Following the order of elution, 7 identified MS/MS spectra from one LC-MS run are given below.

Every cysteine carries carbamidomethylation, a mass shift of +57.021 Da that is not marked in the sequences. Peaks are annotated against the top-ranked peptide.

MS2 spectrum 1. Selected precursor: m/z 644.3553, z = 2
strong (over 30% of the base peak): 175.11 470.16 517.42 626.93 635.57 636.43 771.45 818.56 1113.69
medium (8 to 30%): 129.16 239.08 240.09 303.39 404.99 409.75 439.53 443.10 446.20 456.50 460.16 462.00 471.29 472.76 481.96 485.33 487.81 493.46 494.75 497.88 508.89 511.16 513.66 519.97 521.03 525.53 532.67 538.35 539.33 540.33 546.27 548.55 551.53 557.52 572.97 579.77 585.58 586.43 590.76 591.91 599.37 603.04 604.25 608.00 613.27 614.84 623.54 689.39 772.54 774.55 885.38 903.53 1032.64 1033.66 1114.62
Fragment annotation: 175.11: y1, 303.39: y2, 470.16: b4, 471.29: b4 isotope, 517.42: y4, 599.37: b5, 635.57: prec-18^2, 689.39: y6, 771.45: b7, 772.54: b7 isotope, 818.56: y7, 1032.64: y9, 1033.66: y9 isotope, 1113.69: b10, 1114.62: b10 isotope
Plausible peptides:
1. VRVDEGDTIKR 99%
Modifications: none
Formula: C53H94N18O19
Theoretical neutral mass: 1286.6943 Da
Precursor mass error: +1.4 ppm
Explained intensity: 40%
Measured neutral mass: 1286.696 Da

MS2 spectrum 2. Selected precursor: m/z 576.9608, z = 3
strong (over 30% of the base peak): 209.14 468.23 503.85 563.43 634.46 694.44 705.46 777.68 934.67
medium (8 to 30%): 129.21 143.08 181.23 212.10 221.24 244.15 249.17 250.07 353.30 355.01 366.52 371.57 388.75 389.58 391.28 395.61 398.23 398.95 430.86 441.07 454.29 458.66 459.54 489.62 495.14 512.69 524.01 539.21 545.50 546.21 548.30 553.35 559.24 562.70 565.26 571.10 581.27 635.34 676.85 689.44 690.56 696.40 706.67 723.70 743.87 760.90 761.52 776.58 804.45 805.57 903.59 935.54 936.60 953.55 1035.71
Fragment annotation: 129.21: y1-18, 181.23: a2, 209.14: b2, 244.15: y2, 353.30: y6^2, 398.23: b7^2, 468.23: y9^2 or b9-18^2, 503.85: b10-18^2, 548.30: b11^2, 553.35: a5 or y15^3, 563.43: y4, 571.10: prec-18^3, 581.27: b5, 634.46: y5, 635.34: y5 isotope, 694.44: b6, 696.40: y13^2, 705.46: y6, 760.90: y14^2, 776.58: y7, 934.67: y9, 953.55: b9, 1035.71: y10
Plausible peptides:
1. AHEENLTGTAAAYRPK 99%
Modifications: none
Formula: C74H117N23O25
Theoretical neutral mass: 1727.8591 Da
Precursor mass error: +0.9 ppm
Explained intensity: 52%
Measured neutral mass: 1727.861 Da

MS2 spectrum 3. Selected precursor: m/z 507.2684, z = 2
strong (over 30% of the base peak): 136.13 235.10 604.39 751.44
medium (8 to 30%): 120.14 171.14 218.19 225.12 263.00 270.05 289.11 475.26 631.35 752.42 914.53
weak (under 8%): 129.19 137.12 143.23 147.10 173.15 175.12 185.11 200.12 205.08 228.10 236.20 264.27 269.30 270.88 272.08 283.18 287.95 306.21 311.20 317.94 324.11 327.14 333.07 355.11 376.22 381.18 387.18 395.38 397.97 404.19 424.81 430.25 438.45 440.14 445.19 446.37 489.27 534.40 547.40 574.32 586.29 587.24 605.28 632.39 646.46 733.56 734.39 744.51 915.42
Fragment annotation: 120.14: imm F, 129.19: y1-18, 136.13: imm Y, 147.10: y1, 218.19: y2, 235.10: a2, 263.00: b2, 376.22: y7^2, 446.37: y4, 547.40: y5, 586.29: y6-18, 604.39: y6, 605.28: y6 isotope, 751.44: y7, 752.42: y7 isotope, 914.53: y8, 915.42: y8 isotope
Plausible peptides:
1. VYFGTLDAK 99%
Modifications: none
Formula: C48H72N10O14
Theoretical neutral mass: 1012.5229 Da
Precursor mass error: -0.7 ppm
Explained intensity: 61%
Measured neutral mass: 1012.522 Da

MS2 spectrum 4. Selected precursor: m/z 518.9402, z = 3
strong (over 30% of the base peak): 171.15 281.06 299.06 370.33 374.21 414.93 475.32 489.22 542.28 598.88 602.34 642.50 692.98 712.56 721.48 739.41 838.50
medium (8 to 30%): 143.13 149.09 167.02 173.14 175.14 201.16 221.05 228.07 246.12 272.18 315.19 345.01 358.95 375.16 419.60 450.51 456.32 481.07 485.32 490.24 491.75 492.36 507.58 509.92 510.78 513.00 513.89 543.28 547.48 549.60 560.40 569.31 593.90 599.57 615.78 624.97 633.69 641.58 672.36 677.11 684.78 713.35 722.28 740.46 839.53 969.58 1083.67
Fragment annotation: 143.13: a2, 171.15: b2, 175.14: y1, 246.12: y2, 272.18: b3, 370.33: y6^2, 374.21: y3, 375.16: y3 isotope, 419.60: y7^2, 485.32: y8^2, 489.22: y4, 490.24: y4 isotope, 513.00: prec-18^3, 542.28: y9^2, 569.31: b6-17, 598.88: y10^2, 602.34: y5, 642.50: y11^2, 692.98: y12^2, 721.48: y13^2, 739.41: y6, 740.46: y6 isotope, 838.50: y7, 839.53: y7 isotope, 969.58: y8, 1083.67: y9
Plausible peptides:
1. LGTSLNMVHLDQAR 99%
Modifications: none
Formula: C65H111N21O21S
Theoretical neutral mass: 1553.7984 Da
Precursor mass error: +0.2 ppm
Explained intensity: 52%
Measured neutral mass: 1553.799 Da

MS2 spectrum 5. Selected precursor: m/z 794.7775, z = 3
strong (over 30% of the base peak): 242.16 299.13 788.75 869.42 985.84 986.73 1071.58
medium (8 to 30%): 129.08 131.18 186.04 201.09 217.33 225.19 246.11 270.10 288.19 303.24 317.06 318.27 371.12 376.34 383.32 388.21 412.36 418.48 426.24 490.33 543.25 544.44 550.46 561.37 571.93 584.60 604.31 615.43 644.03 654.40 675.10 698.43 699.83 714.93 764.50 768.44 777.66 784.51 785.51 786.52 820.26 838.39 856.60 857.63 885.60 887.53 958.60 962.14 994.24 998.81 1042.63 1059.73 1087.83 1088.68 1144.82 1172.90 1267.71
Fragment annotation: 129.08: y1-18, 225.19: b2-17, 242.16: b2, 246.11: y2, 299.13: b3, 317.06: y3, 388.21: y4, 412.36: b4, 615.43: y6, 699.83: b14^2, 768.44: y8-17, 785.51: y8, 788.75: prec-18^3, 856.60: y9, 869.42: y18^2, 985.84: y20^2 or y10, 1042.63: y21^2, 1071.58: y22^2
Plausible peptides:
1. IQGISFGLRDPAAAEAAVQVAAVK 99%
Modifications: none
Formula: C106H176N30O32
Theoretical neutral mass: 2381.3067 Da
Precursor mass error: +1.7 ppm
Explained intensity: 43%
Measured neutral mass: 2381.311 Da

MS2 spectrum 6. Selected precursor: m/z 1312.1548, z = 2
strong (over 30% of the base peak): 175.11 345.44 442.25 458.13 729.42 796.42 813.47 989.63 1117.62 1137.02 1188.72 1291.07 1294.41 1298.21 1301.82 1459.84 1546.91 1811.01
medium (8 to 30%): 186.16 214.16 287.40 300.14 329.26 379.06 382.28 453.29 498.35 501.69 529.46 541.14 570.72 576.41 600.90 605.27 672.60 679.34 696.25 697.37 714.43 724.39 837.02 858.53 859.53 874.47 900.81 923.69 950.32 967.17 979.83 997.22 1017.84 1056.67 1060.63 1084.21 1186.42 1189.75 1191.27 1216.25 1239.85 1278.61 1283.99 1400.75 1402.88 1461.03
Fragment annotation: 175.11: y1, 186.16: b2, 300.14: b3, 345.44: y3, 382.28: b4-17, 442.25: a5, 453.29: b5-17, 672.60: y6, 696.25: b7-18, 697.37: b7-17, 714.43: b7, 729.42: y7, 796.42: b8-17, 813.47: b8, 858.53: y8, 989.63: y9, 1060.63: y10, 1117.62: y11, 1188.72: y12, 1189.75: y12 isotope, 1283.99: y25^2, 1301.82: y13, 1402.88: y14, 1459.84: y15, 1461.03: y15 isotope, 1546.91: y16, 1811.01: y18
Plausible peptides:
1. GQNVAEDVTYSGTIAGAMEGTILGIR 99%
Modifications: none
Formula: C111H183N31O40S
Theoretical neutral mass: 2622.2959 Da
Precursor mass error: -0.3 ppm
Explained intensity: 53%
Measured neutral mass: 2622.295 Da

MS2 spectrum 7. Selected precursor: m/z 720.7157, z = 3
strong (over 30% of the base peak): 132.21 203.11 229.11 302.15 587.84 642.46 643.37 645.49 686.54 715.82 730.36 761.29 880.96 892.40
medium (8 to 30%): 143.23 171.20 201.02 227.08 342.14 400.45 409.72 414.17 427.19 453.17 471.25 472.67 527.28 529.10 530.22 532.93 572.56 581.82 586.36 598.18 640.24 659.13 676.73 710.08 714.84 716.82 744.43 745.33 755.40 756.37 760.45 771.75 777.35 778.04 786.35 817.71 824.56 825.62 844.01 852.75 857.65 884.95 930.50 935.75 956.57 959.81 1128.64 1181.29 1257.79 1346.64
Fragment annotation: 132.21: y1, 201.02: a2, 203.11: y2, 229.11: b2, 302.15: y3, 414.17: b4, 529.10: b5, 642.46: b6, 714.84: prec-18^3, 730.36: b13^2, 755.40: b7, 777.35: b14-18^2, 786.35: b14^2
Plausible peptides:
1. IDGQDLLIMKESDIMGVVAL 99%
Modifications: none
Formula: C94H162N22O31S2
Theoretical neutral mass: 2159.1218 Da
Precursor mass error: +1.6 ppm
Explained intensity: 28%
Measured neutral mass: 2159.125 Da

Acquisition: The origin of the sample is Methylorubrum extorquens PA1. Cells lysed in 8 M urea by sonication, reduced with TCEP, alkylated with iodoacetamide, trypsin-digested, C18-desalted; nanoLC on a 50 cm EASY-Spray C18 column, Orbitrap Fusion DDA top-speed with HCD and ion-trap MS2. The sample: strain: PA1; material: bacterial cells. Protein cleavage by trypsin. MS instrument: Orbitrap Fusion | fragmentation: HCD. Low-resolution MS/MS; allow 0.5 m/z on fragment masses.